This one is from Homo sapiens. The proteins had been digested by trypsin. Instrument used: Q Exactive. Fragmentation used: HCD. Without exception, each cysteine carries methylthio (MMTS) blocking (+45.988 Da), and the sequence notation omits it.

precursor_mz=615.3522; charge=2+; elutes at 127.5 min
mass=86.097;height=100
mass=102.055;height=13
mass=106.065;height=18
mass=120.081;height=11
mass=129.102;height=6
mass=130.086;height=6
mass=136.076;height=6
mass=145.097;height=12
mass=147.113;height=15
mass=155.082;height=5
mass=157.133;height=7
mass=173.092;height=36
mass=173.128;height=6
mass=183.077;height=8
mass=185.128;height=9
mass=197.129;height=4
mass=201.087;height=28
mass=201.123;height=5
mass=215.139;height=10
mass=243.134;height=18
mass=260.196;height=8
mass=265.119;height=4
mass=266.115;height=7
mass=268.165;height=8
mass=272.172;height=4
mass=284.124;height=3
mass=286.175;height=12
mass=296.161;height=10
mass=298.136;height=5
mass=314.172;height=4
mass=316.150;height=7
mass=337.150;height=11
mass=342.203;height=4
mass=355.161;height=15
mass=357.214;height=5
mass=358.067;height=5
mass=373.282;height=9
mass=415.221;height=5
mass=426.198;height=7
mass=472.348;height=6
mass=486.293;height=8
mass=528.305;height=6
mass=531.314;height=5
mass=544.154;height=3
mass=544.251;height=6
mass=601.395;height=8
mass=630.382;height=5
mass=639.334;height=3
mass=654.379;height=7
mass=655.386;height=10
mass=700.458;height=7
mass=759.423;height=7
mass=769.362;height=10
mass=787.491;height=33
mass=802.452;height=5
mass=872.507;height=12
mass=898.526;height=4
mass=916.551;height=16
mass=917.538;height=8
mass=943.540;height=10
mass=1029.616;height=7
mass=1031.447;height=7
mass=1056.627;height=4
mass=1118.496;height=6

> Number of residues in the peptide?
11 residues.

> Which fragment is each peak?
86.097 is imm L/I, 102.055 is a1+, 129.102 is y1-H2O+, 130.086 is y1-NH3+, 147.113 is y1+, 157.133 is internal AL-CO, 173.092 is a2+, 183.077 is b2-H2O+, 185.128 is internal AL, 201.087 is b2+, 215.139 is internal LE-CO, 243.134 is internal LE, 260.196 is y2+, 286.175 is a3+, 296.161 is b3-H2O+, 314.172 is b3+, 316.150 is internal ESV, 342.203 is internal EVL, 373.282 is y3+, 415.221 is internal SVEV, 472.348 is y4+, 601.395 is y5+, 700.458 is y6+, 787.491 is y7+, 898.526 is y8-H2O+, 916.551 is y8+, 1029.616 is y9+

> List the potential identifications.
EALESVEVLIK
Assignment confidence: confident

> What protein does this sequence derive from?
Cytoskeleton-associated protein 5 (CKAP5, Q14008), residues 298 to 308.

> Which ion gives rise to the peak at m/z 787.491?
m/z 787.491 is y7+: the last 7 residues (SVEVLIK), charge 1+.